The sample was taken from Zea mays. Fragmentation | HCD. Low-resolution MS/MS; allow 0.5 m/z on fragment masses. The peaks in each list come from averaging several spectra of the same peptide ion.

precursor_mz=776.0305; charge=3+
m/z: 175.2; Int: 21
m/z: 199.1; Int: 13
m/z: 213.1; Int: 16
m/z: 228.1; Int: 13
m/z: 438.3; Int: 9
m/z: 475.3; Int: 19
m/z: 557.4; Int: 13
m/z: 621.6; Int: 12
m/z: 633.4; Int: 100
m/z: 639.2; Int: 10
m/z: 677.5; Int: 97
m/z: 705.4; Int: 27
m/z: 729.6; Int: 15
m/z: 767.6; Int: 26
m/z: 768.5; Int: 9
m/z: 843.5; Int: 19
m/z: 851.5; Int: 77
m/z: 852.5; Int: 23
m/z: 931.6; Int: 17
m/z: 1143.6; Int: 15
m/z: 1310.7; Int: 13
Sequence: GAITSIHYSPDVSM[+15.9949]FASADANR (probable)
Modifications: oxidation on M14
Share of listed intensity explained: 53%
Backbone bonds with an ion: 6 of 21
Assigned peaks: y1 = 175.2, y4 = 475.3, y6 = 633.4, y8 = 851.5, b8 = 843.5, b12++ = 621.6, b13-H2O = 1310.7, b14-H2O++ = 729.6, y8 M+1 = 852.5